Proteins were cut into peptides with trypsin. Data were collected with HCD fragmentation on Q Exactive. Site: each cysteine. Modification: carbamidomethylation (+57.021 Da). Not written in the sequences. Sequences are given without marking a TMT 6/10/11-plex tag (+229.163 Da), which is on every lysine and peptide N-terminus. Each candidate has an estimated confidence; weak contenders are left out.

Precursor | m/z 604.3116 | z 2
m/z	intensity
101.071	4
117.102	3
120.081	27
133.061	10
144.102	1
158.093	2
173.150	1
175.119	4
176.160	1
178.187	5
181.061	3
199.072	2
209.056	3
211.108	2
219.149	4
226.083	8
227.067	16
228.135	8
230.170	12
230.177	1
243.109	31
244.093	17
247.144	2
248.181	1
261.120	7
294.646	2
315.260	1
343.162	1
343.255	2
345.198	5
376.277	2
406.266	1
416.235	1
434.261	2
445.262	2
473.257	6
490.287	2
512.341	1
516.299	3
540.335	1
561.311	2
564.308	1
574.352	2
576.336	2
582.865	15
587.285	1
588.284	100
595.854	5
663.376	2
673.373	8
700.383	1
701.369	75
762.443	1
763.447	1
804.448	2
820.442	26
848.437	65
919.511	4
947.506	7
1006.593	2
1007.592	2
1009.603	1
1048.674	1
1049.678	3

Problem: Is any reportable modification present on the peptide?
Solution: Nope.

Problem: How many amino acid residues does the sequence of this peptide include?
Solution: Its length is 8 residues.

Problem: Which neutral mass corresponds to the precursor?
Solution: 1206.609 Da, obtained as 2 × (m/z − 1.00728).

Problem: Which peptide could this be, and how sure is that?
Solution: {"DQDLFVQN": 0.99}

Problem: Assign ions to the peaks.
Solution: 588.284: b3, 701.369: b4, 848.437: b5, 243.109: y2-H2O, 120.081: imm(F), 820.442: a5, 244.093: y2-NH3, 230.170: cleaved tag, 133.061: y1, 673.373: a4, 228.135: VQ internal, 261.120: y2, 947.506: b6, 473.257: b2, 345.198: b1, 919.511: a6, 219.149: FV-CO internal, 101.071: imm(Q), 445.262: a2, 247.144: FV internal, 343.162: y3-NH3

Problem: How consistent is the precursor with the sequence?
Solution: The calculated m/z is 604.3115, so the error is +0.2 ppm.